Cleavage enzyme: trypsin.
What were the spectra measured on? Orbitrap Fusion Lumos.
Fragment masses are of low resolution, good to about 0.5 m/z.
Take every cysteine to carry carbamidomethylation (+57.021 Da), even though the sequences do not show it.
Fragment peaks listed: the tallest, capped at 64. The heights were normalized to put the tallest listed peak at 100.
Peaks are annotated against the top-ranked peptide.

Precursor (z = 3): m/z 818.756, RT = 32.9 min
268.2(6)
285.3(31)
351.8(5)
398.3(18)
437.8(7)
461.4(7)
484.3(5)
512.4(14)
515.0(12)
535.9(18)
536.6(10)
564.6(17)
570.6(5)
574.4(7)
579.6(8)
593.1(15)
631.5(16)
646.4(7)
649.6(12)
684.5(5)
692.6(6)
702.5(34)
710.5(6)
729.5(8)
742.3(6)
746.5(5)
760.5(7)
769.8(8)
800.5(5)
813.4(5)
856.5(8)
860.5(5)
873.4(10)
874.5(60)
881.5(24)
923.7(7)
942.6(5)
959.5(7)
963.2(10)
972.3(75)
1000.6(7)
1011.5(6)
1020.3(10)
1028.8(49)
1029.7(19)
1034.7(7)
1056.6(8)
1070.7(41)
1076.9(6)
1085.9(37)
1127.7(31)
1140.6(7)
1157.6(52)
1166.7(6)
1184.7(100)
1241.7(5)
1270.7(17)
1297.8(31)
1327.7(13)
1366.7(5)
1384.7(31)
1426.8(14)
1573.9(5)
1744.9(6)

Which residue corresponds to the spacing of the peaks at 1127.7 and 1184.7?
The gap comes to 57.0. The residue that fits is glycine (G), residue mass 57.0.

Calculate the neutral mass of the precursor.
2453.246 Da, from (m/z − 1.00728) × 3.

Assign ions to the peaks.
461.4 → y(4)
574.4 → y(5) +L
631.5 → y(6) +G
702.5 → y(7) +A
351.8 → y(7)++
874.5 → y(9) +GD
437.8 → y(9)++
1070.7 → y(11) +PV
535.9 → y(11)++
1127.7 → y(12) +G
564.6 → y(12)++
1184.7 → y(13) +G
593.1 → y(13)++
1297.8 → y(14) +I
649.6 → y(14)++
1426.8 → y(15) +E
1573.9 → y(16) +F
1744.9 → y(18) +GN
873.4 → y(18)++
923.7 → y(19)++ +T
972.3 → y(20)++ +P
1085.9 → y(22)++ +IN
769.8 → y(23)+++ +H
398.3 → b(3) +FHI
512.4 → b(4) +N
710.5 → b(6) +PT
881.5 → b(8) +GN
515.0 → b(9)++ +F
1157.6 → b(10) +E
579.6 → b(10)++
1270.7 → b(11) +I
1327.7 → b(12) +G
1384.7 → b(13) +G
800.5 → y(8)-NH3
856.5 → y(9)-H2O
1166.7 → y(13)-H2O
963.2 → y(20)-H2O++
1020.3 → y(21)-H2O++
268.2 → b(2)-NH3
1011.5 → b(9)-NH3
1140.6 → b(10)-NH3
1366.7 → b(13)-H2O
484.3 → a(4)
1000.6 → a(9)
285.3 → b(2) or y(2)-H2O
1028.8 → y(21)++ or b(9)

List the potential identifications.
FHINPTGNFEIGGPVGDAGLTGRK
Chance of being right: 0.99

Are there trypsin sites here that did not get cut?
It contains 1, located after R23.